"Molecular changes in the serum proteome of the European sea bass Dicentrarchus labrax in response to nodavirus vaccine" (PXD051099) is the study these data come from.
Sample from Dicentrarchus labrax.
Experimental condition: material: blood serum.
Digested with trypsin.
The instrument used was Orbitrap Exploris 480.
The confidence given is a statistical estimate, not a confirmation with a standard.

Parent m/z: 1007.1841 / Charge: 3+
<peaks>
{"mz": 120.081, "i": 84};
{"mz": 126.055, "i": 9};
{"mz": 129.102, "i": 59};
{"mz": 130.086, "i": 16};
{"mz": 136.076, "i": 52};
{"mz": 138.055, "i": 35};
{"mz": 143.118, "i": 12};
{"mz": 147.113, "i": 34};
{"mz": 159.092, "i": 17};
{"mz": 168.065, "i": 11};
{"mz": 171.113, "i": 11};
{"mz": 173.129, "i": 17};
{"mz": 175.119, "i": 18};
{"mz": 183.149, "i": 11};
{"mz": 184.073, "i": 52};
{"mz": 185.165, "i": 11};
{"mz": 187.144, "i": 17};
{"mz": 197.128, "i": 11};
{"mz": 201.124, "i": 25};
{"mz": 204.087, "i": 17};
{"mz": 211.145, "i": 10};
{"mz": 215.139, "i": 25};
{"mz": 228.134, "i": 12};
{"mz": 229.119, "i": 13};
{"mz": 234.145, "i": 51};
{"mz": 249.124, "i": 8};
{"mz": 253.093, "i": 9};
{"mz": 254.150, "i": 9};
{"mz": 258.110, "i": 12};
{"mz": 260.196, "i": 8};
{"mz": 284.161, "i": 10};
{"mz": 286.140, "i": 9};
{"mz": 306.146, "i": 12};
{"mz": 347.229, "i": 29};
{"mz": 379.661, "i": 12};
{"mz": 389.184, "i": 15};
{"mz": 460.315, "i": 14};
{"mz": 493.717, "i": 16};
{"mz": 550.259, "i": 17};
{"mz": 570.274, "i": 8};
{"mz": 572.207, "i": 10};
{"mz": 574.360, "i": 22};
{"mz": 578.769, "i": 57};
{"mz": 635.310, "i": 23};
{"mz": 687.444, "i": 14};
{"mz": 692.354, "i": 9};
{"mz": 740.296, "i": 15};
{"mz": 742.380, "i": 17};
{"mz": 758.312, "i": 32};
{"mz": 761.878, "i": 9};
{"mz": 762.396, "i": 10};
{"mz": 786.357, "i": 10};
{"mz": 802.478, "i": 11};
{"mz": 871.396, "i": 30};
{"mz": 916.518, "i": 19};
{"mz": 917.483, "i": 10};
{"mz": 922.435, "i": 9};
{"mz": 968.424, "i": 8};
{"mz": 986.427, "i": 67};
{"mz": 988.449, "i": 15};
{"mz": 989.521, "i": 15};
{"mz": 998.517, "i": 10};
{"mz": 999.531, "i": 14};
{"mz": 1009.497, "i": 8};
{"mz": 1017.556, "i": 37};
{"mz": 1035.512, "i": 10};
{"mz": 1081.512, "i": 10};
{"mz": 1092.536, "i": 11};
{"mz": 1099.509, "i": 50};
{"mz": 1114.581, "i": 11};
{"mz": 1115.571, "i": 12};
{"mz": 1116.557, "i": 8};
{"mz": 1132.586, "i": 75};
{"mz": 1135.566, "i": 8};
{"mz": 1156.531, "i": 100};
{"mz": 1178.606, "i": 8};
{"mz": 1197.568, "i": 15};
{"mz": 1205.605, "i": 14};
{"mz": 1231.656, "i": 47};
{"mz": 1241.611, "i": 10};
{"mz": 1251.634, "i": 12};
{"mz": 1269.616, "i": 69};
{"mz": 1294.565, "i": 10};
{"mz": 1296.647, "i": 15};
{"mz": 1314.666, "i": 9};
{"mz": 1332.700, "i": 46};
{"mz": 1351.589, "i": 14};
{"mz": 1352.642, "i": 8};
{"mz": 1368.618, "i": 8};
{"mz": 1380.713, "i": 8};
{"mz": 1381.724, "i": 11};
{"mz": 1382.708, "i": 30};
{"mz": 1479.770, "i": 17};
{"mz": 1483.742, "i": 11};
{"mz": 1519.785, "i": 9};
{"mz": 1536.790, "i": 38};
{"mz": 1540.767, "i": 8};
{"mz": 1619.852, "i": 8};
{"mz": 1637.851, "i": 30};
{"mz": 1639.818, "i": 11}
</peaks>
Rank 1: HDATM[Oxidation]SVLDIGLLTGFTVDTNDLNLLSK
Confidence: 99%
Theoretical neutral mass: 3018.5220 Da | Error: +2.8 ppm | Share of listed intensity explained: 70% | Protein: NTR domain-containing protein (A0A8C4F0G1) | Residues whose order the peaks leave open: H1-D2, A3-M5, S6-V7, N21-D22
Ion assignments:
- b11, 1156.531
- imm(F), 120.081
- y10, 1132.586
- b12, 1269.616
- b9, 986.427
- y1-H2O, 129.102
- b11²⁺, 578.769
- y2, 234.145
- b10, 1099.509
- y11, 1231.656
- y12, 1332.700
- y14, 1536.790
- y9, 1017.556
- y1, 147.113
- b7, 758.312
- b13, 1382.708
- b8, 871.396
- y15, 1637.851
- y3, 347.229
- internal TV, 201.124
- internal LT, 215.139
- b12²⁺, 635.310
- y5, 574.360
- y8, 916.518
- b10²⁺, 550.259
- y13, 1479.770
- internal LT-CO, 187.144
- b14²⁺, 742.380
- internal TV-CO, 173.129
- b4-H2O²⁺, 204.087
- b9²⁺, 493.717
- y1-NH3, 130.086
- b7-H2O, 740.296
- y6, 687.444
- y4, 460.315
- internal LD, 229.119
- internal TGF, 306.146
- internal IG-CO, 143.118
- internal LN, 228.134
- b7²⁺, 379.661
- internal IG, 171.113
- b11-CH4SO, 1092.536
- internal LT-H2O, 197.128
- b14, 1483.742
- y10-H2O, 1114.581
- b10-CH4SO, 1035.512
- b5, 572.207
- b2, 253.093
- b15-H2O²⁺, 761.878
- internal DIG, 286.140
- internal FT, 249.124
- b15, 1540.767
- b9-H2O, 968.424